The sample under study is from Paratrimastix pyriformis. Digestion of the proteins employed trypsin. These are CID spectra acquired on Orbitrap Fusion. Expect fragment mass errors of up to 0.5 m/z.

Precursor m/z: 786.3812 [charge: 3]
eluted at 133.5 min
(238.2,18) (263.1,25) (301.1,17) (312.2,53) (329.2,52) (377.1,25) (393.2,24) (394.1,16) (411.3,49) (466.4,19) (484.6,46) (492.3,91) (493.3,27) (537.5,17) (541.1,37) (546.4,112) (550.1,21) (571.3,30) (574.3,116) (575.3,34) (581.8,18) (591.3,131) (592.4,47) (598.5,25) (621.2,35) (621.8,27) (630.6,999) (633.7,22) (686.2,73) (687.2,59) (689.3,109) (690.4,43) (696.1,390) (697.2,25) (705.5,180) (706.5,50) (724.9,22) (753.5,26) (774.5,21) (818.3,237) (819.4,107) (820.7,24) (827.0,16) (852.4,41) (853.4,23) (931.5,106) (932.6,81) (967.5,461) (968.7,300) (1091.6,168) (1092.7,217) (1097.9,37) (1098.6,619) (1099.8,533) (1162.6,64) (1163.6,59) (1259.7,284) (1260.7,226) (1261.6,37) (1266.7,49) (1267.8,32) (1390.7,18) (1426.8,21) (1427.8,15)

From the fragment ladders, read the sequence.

Neutral precursor mass: 2356.122 Da, from m/z 786.3812 at charge 3+.

Starting from water plus a proton (19.018), the y series reads from the C-terminus:
y2 312.2: +293.2 = a gap (could be H + R, in either order)
y3 411.3: +99.1 = V
y4 574.3: +163.0 = Y
y5 689.3: +115.0 = D
y6 818.3: +129.0 = E
y7 931.5: +113.2 = L/I
y8 1091.6: +160.1 = C(+57.02)
y9 1162.6: +71.0 = A
y10 1259.7: +97.1 = P
y11 1390.7: +131.0 = M
From the end of the y ladder to the whole peptide (MH+): 966.4 = an open gap

b ions read from the N-terminal end; the starting point is a proton (1.007):
b2 492.3: +491.3 = a gap (could be D + F, or D + M(+15.99), or M + M, or V + Y, after taking off the terminal +229.16, in either order)
b3 591.3: +99.0 = V
b4 705.5: +114.2 = N
b5 852.4: +146.9 = F
b6 967.5: +115.1 = D
b7 1098.6: +131.1 = M
b9 1266.7: +168.1 = a gap (could be A + P, in either order)
b10 1426.8: +160.1 = C(+57.02)

Putting the steps together: {491.3}VNFDMPAC[Carbamidomethyl]LEDYV{293.2}. This is not a full sequence. L stands for leucine or isoleucine, which have the same mass.

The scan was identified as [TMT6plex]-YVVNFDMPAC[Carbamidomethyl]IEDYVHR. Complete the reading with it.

[TMT6plex]-YV accounts for the 491.3 gap (calc. 491.295).
HR accounts for the 293.2 gap (calc. 293.160).
Its calculated mass is 2356.118 Da, and the precursor gives 2356.122.

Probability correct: 99%
Peak labels: 630.6 (y10^2) | 1098.6 (b7) | 1099.8 (b7 iso1) | 967.5 (b6) | 696.1 (y11^2) | 968.7 (b6 iso1) | 1259.7 (y10) | 818.3 (y6) | 1260.7 (y10 iso1) | 705.5 (b4) | 1091.6 (y8) | 591.3 (b3) | 574.3 (y4) | 546.4 (y8^2) | 689.3 (y5) | 819.4 (y6 iso1) | 931.5 (y7) | 492.3 (b2) | 932.6 (y7 iso1) | 1162.6 (y9) | 1163.6 (y9 iso1) | 312.2 (y2) | 706.5 (b4 iso1) | 1266.7 (b9) | 411.3 (y3) | 592.4 (b3 iso1) | 690.4 (y5 iso1) | 852.4 (b5) | 575.3 (y4 iso1) | 1267.8 (b9 iso1) | 493.3 (b2 iso1) | 753.5 (y12^2) | 598.5 (b8^2) | 853.4 (b5 iso1) | 1426.8 (b10) | 1390.7 (y11) | 1427.8 (b10 iso1)